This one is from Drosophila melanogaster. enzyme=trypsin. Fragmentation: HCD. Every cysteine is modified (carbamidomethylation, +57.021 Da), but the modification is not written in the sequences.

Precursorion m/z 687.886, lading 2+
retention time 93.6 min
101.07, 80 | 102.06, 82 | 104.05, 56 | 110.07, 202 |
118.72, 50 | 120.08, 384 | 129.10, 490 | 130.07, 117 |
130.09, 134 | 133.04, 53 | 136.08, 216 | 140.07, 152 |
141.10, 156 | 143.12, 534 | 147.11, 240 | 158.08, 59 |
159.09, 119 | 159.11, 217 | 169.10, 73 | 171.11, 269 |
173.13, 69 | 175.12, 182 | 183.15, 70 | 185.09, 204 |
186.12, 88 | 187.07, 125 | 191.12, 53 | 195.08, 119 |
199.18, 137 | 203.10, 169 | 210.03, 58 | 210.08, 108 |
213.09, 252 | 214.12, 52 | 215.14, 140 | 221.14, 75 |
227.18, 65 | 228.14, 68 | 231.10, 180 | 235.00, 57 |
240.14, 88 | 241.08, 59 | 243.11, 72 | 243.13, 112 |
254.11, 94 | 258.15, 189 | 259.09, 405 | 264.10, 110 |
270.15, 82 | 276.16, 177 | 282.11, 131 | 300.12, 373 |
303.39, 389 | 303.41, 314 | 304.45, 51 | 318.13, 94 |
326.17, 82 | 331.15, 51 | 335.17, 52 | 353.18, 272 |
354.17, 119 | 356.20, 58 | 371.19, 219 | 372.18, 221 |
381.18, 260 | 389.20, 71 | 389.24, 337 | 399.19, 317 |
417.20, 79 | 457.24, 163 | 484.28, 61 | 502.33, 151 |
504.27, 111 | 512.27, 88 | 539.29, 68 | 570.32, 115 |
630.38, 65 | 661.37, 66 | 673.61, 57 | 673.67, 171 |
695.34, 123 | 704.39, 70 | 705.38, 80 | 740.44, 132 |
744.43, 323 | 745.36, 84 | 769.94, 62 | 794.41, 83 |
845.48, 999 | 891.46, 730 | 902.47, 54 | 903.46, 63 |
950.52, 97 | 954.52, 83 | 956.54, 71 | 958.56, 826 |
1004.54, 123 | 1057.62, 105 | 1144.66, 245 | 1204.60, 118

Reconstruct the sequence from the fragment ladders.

The precursor sits at m/z 687.886 with charge 2+, so the neutral mass is 1373.757 Da.

Here is the y series, read from the C-terminus and starting from water plus a proton (19.018):
y1 147.11: +128.09 = K
y2 276.16: +129.05 = E
y3 389.24: +113.08 = L/I
y4 502.33: +113.09 = L/I
y5 630.38: +128.05 = Q
y6 744.43: +114.05 = N
y7 845.48: +101.05 = T
y8 958.56: +113.08 = L/I
y9 1057.62: +99.06 = V
y10 1144.66: +87.04 = S
Subtract the last y ion from the whole peptide (MH+): 230.10 = maybe E + T, or M + V; order not shown

b ions, from the N-terminus, starting at a proton (1.007):
b2 231.10: +230.09 = maybe E + T, or M + V; order not shown
b3 318.13: +87.03 = S
b4 417.20: +99.07 = V

The steps fix [gap 230.09]SVLTNQLLEK, where a mass stands for residues that they leave open. Leu and Ile weigh the same, so both are written L.

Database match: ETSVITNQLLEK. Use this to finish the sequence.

The gap of 230.09 is ET, calculated 230.090.
Its calculated mass is 1373.740 Da, and the precursor gives 1373.757.

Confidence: probable, 90%
Annotated peaks:
101.07	immonium Q
102.06	a1
129.10	y1-H2O
130.09	y1-NH3
147.11	y1
203.10	a2
213.09	b2-H2O
231.10	b2
258.15	y2-H2O
276.16	y2
300.12	b3-H2O
318.13	b3
356.20	NQL internal
389.20	a4
389.24	y3
399.19	b4-H2O
417.20	b4
457.24	ITNQ internal
484.28	QLLE internal
502.33	y4
512.27	b5-H2O
630.38	y5
744.43	y6
845.48	y7
958.56	y8
1057.62	y9
1144.66	y10